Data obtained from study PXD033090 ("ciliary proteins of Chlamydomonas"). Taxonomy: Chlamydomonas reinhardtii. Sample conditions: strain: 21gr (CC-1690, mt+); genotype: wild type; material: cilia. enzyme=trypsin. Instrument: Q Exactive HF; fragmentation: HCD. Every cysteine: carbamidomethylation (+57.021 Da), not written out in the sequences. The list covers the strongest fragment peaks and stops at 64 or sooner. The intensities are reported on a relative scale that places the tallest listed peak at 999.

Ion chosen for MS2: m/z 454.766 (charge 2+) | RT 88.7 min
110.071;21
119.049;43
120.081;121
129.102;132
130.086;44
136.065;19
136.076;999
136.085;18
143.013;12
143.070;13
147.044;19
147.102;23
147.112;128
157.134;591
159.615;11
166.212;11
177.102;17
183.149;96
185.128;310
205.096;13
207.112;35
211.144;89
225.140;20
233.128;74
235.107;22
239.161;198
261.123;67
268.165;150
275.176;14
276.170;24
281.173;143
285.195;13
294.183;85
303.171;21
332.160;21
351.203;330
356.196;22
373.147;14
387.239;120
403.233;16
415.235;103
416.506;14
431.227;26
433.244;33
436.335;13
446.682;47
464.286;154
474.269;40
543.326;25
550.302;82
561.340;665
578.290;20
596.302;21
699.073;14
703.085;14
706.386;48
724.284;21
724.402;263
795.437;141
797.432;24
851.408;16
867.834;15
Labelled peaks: 120.081: Imm-F, 129.102: y1-H2O+, 130.086: y1-NH3+, 136.076: Imm-Y, 147.112: y1+, 157.134: a2+, 177.102: int(GF-CO), 183.149: int(PL-CO), 185.128: b2+, 205.096: int(GF), 207.112: int(AY-CO), 211.144: int(PL), 233.128: int(YP-CO), 235.107: int(AY), 261.123: int(YP), 268.165: int(PLG), 276.170: y2-H2O+, 281.173: y5++, 294.183: y2+, 332.160: int(AYP), 351.203: y3+, 415.235: int(PLGF), 431.227: int(YPLG), 464.286: y4+, 561.340: y5+, 724.402: y6+, 795.437: y7+
Top candidate: LAYPLGFK
Match probability: 99%
Modified residues: none | Elemental formula: C46H69N9O10 | Calculated mass: 907.5167 Da | Backbone bonds with an ion: 7 of 7 | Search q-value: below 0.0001 | Measured neutral mass: 907.517 Da | Order not fixed by the main ion series: none